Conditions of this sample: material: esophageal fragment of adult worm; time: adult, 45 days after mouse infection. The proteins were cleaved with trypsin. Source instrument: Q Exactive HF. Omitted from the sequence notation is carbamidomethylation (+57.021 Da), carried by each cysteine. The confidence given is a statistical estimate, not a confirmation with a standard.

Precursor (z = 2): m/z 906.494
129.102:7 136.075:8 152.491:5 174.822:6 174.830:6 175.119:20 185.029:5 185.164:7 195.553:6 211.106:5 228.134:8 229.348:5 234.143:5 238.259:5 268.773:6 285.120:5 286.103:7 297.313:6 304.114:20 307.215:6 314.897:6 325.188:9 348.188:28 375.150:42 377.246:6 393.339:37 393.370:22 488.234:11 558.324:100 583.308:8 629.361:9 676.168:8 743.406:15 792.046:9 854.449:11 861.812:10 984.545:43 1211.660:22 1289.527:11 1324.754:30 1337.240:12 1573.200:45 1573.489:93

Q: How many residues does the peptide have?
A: The peptide has 17 residues.

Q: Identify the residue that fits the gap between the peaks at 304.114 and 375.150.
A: The spacing of 71.036 matches alanine (A), whose residue mass is 71.037.

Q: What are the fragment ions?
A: 234.143 is y2 +SK | 348.188 is y3 +N | 558.324 is y5 +PI | 629.361 is y6 +A | 743.406 is y7 +N | 984.545 is y9 +LQ | 1324.754 is y12 +LNI | 304.114 is b3 +STD | 375.150 is b4 +A | 488.234 is b5 +I | 129.102 is y1-18 | 286.103 is b3-18 | 583.308 is b6-18 | 228.134 is internal LN | 325.188 is internal PIN

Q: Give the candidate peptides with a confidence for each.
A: {"STDAILNILQNAPINSK": "almost certain"}

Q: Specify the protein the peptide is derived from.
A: Actin-related protein 2/3 complex subunit 5 (G4V6Z7), residues 50 to 66.

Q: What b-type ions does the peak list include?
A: b3, b4 and b5.